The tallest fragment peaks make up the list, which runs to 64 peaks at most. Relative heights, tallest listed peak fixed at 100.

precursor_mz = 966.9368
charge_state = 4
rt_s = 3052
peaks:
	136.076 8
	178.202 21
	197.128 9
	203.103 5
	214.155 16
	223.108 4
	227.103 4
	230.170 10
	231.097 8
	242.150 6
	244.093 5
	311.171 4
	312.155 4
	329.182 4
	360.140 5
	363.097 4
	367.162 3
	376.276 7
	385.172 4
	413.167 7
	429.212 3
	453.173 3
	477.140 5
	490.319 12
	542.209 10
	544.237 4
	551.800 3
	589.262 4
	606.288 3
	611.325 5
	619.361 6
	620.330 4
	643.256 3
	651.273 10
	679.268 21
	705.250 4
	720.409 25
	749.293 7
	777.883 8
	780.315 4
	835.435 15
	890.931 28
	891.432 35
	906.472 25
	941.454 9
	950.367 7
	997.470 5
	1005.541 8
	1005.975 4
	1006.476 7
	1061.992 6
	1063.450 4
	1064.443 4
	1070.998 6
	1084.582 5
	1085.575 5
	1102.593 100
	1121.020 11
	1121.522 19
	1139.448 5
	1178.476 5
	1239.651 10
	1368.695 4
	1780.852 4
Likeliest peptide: QISYNC[+57.0215]SDLDQSNVTEETPEGEEHPVADTENK[+229.1629] [very high]
Formula: C156[13C]4H247N42[15N]O66S | Monoisotopic mass: 3863.7119 Da | Precursor error: +1.6 ppm | Explained intensity: 89% | Backbone bonds with an ion: 18 of 31 | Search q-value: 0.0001 | Neutral mass: 3863.718 Da | Order not fixed by the main ion series: Q1-I2, Y4-N5, C6-V14, T15-E16, P19-E20, G21-E22
Peaks accounted for: y8 at 1102.59, y14²⁺ isotope at 891.43, y14²⁺ at 890.93, y6 at 906.47, y4 at 720.41, internal PEGEEH at 679.27, y18²⁺ isotope at 1121.52, a2 at 214.16, y5 at 835.44, y2 at 490.32, y18²⁺ at 1121.02, cleaved tag at 230.17, y9 at 1239.65, internal PEGEE at 542.21, y15²⁺ at 941.45, internal PV at 197.13, Imm-Y at 136.08, y12²⁺ at 777.88, internal TE at 231.10, y7 at 1005.54, b8-H2O at 950.37, y16²⁺ isotope at 1006.48, internal PEGE at 413.17, b6-NH3 at 749.29, y1 at 376.28, b2 at 242.15, y17-NH3²⁺ at 1061.99, y3 at 619.36, y8-NH3 at 1085.58, internal DQ at 244.09, internal TE-CO at 203.10, y9-H2O²⁺ at 611.33, y16-NH3²⁺ at 997.47, b10-H2O at 1178.48, internal TEE at 360.14, internal NC[+57.0215]SD at 477.14, y8-H2O at 1084.58, y9²⁺ at 620.33, y14 at 1780.85, b3-NH3 at 312.16, b3-H2O at 311.17, y16²⁺ at 1005.98, internal PE at 227.10, internal C[+57.0215]SD at 363.10, b9-NH3 at 1064.44, y10 at 1368.70, b5-NH3 at 589.26, b9-H2O at 1063.45, internal TPEG at 385.17, b3 at 329.18, internal QSNV at 429.21, y8²⁺ at 551.80, b5 at 606.29, internal GEEH at 453.17

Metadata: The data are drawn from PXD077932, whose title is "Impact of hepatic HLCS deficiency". Sample from Mus musculus. Conditions of this sample: run type: fraction series; material: liver; genotype: Hlcs floxed; time: 24 h fasted; tmt mix: eGFP-injected control and iCre-injected Hlcs liver knockout; fraction: 19. Proteins were cut into peptides with trypsin. Instrument: Orbitrap Fusion Lumos; fragmentation: HCD.